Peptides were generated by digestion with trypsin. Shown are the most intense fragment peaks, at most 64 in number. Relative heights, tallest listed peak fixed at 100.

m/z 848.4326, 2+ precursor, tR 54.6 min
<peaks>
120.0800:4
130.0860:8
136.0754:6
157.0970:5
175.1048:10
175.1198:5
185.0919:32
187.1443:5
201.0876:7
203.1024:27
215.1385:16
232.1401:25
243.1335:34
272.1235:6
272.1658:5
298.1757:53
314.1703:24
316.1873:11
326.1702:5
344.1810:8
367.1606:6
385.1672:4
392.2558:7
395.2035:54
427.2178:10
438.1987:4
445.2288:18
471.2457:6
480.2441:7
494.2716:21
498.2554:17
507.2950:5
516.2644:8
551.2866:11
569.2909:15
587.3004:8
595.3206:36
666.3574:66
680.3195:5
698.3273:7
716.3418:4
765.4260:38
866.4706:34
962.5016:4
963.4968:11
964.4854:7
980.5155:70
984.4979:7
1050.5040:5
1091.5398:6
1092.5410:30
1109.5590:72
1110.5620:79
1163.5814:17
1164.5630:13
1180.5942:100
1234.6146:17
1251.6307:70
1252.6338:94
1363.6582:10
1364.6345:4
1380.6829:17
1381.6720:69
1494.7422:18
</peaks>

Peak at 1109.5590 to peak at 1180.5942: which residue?
The difference is 71.0352, which corresponds to alanine (A), residue mass 71.0371.

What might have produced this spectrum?
TTLEAAENTVATVYGR [0.99]

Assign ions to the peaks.
136.0754: imm(Y)
175.1048: a2
175.1198: y1
185.0919: b2-H2O
187.1443: internal TL-CO
201.0876: internal EA
203.1024: b2
215.1385: internal TL
232.1401: y2
243.1335: internal LE
272.1235: internal EAA
298.1757: b3-H2O
314.1703: internal LEA
316.1873: b3
326.1702: internal TLE-H2O
344.1810: internal TLE
395.2035: y3
427.2178: b4-H2O
445.2288: b4
494.2716: y4
498.2554: b5-H2O
516.2644: b5
569.2909: b6-H2O
587.3004: b6
595.3206: y5
666.3574: y6
698.3273: b7-H2O
716.3418: b7
765.4260: y7
866.4706: y8
962.5016: y9-H2O
963.4968: y9-NH3
980.5155: y9
1091.5398: y10-H2O
1092.5410: y10-NH3
1109.5590: y10
1110.5620: y10 13C
1180.5942: y11
1234.6146: y12-NH3
1251.6307: y12
1252.6338: y12 13C
1363.6582: y13-NH3
1380.6829: y13

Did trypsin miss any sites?
None were missed.